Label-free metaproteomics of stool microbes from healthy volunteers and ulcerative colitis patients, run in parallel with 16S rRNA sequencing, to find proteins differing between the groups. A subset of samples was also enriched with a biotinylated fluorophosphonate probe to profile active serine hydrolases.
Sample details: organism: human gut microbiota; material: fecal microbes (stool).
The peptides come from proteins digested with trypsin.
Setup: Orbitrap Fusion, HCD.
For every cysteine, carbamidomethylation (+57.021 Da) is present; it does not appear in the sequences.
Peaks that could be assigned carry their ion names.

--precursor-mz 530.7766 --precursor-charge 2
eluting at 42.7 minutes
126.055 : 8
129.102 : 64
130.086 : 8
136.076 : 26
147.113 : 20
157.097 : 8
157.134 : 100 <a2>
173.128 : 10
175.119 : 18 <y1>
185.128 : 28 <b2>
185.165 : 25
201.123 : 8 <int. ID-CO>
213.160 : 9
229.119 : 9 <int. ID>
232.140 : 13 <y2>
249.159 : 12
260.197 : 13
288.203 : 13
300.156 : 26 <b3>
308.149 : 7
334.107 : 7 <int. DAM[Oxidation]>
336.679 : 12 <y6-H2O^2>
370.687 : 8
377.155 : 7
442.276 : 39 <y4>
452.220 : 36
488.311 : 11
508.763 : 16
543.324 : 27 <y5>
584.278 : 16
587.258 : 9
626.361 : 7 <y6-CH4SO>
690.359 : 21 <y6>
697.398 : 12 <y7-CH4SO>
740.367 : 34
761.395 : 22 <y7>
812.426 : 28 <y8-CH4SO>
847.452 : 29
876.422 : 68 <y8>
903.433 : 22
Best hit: AIDAM[Oxidation]TPIGR
Estimated probability: 0.99
Modified residues: oxidation on M5; Calculated monoisotopic mass: 1059.5383 Da; Share of listed intensity explained: 52%; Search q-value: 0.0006